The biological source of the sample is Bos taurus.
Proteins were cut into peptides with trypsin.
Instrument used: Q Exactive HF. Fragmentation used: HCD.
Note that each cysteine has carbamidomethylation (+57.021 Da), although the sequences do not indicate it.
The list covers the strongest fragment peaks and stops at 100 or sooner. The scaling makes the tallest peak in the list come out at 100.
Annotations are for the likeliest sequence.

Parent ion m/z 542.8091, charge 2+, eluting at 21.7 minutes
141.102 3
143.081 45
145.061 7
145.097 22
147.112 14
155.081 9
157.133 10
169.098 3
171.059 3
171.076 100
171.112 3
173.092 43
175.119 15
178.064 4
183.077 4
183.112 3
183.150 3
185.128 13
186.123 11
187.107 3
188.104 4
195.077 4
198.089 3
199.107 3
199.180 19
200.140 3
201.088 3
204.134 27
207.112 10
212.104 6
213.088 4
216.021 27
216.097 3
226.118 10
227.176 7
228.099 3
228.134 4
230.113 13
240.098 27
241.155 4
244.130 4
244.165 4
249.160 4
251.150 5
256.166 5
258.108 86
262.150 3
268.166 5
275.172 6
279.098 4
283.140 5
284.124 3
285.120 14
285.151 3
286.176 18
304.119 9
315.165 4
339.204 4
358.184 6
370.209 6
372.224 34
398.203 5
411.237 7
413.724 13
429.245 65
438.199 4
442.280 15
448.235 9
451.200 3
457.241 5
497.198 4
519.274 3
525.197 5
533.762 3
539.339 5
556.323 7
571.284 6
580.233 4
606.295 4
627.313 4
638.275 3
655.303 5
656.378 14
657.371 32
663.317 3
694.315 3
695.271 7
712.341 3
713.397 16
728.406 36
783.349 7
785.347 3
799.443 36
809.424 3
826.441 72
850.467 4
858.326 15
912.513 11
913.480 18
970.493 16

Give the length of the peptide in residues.
A total of 11 residues.

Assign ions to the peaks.
y1 +R at 175.119, y4 +PAV at 442.280, y5 +N at 556.323, y6 +T at 657.371, y7 +A at 728.406, y8 +A at 799.443, b2 +TA at 173.092, b3 +L at 286.176, b2-H2O at 155.081, b3-H2O at 268.166, b4-H2O at 339.204, a2 at 145.097, internal-AAT-H2O at 226.118, internal-AAT at 244.130, internal-ALA at 256.166, internal-NPA at 283.140

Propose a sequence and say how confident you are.
TALAATNPAVR (confident)

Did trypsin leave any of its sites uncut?
None present.